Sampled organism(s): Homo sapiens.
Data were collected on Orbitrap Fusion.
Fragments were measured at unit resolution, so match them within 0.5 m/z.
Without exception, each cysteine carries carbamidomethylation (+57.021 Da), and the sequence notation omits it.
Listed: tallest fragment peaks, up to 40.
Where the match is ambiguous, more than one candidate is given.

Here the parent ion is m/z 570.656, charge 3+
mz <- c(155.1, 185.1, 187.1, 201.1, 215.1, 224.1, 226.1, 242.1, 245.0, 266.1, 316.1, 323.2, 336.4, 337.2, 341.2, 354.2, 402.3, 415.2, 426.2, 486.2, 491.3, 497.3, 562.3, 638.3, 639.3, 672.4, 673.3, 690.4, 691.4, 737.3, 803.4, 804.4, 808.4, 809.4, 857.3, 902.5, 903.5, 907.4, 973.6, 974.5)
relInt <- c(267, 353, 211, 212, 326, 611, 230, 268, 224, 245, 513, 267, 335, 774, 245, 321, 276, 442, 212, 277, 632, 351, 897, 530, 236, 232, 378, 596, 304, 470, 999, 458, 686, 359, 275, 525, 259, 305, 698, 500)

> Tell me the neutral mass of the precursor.
1708.946 Da, where the mass equals 3 times (m/z − 1.00728).

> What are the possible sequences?
#1 SK[Label:13C(6)15N(2)]VDEAVAVLQAHQAK[Label:13C(6)15N(2)] (99%)

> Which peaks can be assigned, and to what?
155.1 = y1, 224.1 = b2, 226.1 = y2, 323.2 = b3, 354.2 = y3, 402.3 = y7++, 491.3 = y4, 562.3 = y5, 638.3 = b6, 639.3 = b6 M+1, 672.4 = y6-H2O, 690.4 = y6, 691.4 = y6 M+1, 737.3 = b7, 803.4 = y7, 804.4 = y7 M+1, 808.4 = b8, 809.4 = b8 M+1, 902.5 = y8, 903.5 = y8 M+1, 907.4 = b9, 973.6 = y9, 974.5 = y9 M+1